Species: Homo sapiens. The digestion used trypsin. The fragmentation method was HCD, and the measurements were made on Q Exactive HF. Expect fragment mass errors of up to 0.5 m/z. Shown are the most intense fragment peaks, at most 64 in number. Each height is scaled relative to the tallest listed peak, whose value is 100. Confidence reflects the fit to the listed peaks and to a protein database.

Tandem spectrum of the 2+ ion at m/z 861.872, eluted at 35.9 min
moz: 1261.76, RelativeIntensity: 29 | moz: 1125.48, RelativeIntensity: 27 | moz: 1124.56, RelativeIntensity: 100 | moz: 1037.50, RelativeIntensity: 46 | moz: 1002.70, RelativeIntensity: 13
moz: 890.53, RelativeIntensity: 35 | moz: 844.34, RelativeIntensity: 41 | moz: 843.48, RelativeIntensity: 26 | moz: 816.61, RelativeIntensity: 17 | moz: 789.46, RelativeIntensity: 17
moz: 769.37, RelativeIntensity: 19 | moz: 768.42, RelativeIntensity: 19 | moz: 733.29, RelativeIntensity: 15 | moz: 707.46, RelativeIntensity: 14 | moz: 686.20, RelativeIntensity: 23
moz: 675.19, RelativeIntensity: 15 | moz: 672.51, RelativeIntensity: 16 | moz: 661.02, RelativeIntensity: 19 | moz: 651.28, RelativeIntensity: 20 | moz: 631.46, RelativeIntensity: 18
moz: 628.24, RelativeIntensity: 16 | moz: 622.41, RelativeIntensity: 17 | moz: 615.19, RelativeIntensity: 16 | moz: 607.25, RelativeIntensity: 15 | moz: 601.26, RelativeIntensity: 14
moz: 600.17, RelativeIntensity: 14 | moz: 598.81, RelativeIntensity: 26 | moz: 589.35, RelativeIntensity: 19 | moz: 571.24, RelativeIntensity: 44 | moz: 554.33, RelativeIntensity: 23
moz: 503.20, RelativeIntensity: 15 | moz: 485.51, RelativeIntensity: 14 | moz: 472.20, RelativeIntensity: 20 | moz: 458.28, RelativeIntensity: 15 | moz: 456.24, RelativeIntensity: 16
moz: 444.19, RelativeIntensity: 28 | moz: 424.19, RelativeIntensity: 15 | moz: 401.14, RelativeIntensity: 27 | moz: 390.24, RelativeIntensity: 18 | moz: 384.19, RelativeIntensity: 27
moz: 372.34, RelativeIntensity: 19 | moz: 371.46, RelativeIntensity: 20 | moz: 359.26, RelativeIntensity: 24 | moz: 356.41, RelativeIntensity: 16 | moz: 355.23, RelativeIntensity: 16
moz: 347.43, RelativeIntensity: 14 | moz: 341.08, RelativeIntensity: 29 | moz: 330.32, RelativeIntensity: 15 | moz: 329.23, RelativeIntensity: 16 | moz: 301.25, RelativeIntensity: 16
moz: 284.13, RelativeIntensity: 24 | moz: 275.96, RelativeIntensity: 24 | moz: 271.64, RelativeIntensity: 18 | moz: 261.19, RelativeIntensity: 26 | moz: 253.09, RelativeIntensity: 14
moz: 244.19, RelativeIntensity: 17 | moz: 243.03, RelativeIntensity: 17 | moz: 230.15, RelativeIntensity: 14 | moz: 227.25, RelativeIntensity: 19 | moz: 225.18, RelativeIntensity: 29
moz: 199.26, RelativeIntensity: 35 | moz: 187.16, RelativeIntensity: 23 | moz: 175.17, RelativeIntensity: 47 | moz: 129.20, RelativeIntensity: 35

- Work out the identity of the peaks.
  175.17 -> y1; 275.96 -> b2; 384.19 -> y3-NH3; 401.14 -> y3; 444.19 -> b4-H2O; 571.24 -> a5 or y5-H2O; 589.35 -> y5; 631.46 -> y11^2+; 686.20 -> b6; 789.46 -> y7; 890.53 -> y8; 1037.50 -> y9; 1124.56 -> y10; 1125.48 -> y10 M+1; 1261.76 -> y11

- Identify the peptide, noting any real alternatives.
  C[+57.0215]DADHSFTSLSTPER
Reliability: high, 99%

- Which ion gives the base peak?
  The m/z 1124.56 peak is y10, meaning the last 10 residues (SFTSLSTPER), charge 1+.

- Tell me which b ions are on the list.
  b2 and b6.

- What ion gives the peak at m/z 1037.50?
  The ion y9 accounts for m/z 1037.50: the last 9 residues (FTSLSTPER), charge 1+.

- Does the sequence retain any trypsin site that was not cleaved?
  Count: 0.